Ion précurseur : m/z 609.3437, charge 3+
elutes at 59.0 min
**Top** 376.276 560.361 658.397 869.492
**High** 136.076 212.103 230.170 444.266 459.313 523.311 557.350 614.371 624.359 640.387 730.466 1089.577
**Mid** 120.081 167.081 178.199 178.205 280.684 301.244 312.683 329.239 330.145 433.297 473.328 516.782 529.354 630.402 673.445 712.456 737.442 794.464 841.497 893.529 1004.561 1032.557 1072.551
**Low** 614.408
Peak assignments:
- 136.076: Y immonium
- 212.103: int(PN)
- 230.170: tag ion
- 280.684: y3-CH4SO 2+
- 301.244: a1
- 312.683: y3 2+
- 329.239: b1
- 376.276: y1
- 444.266: b2
- 459.313: y2-CH4SO
- 523.311: y2
- 529.354: a3
- 557.350: b3
- 560.361: y3-CH4SO
- 624.359: y3
- 630.402: a4
- 640.387: b4-H2O
- 658.397: b4
- 673.445: y4-CH4SO
- 730.466: y5-CH4SO
- 737.442: y4
- 794.464: y5
- 841.497: a6
- 869.492: b6
- 893.529: y6-CH4SO
- 1004.561: a7
- 1032.557: b7
- 1072.551: b8-NH3
- 1089.577: b8
Matches:
1. (tmt)-VDLTPNYGLTM(ox)K(tmt) | 0.99
Modified residues: a TMT 6/10/11-plex tag on the N-terminus, oxidation on M11 and a TMT 6/10/11-plex tag on K12
Calculated mass: 1825.0061 Da
Explained intensity: 91%
Cleavages seen: 10 of 11
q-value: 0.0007
From protein: Cytochrome P450 1A2 (Cyp1a2, P00186)
Taxon: Mus musculus
Order not shown by the fragments: P5-N6

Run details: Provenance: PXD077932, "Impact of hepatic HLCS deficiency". Organism: Mus musculus. Experimental condition: run type: fraction series; material: liver; genotype: Hlcs floxed; time: 24 h fasted; tmt mix: eGFP-injected control and iCre-injected Hlcs liver knockout; fraction: 9. The peptides come from proteins digested with trypsin. Measured on Orbitrap Fusion Lumos (HCD).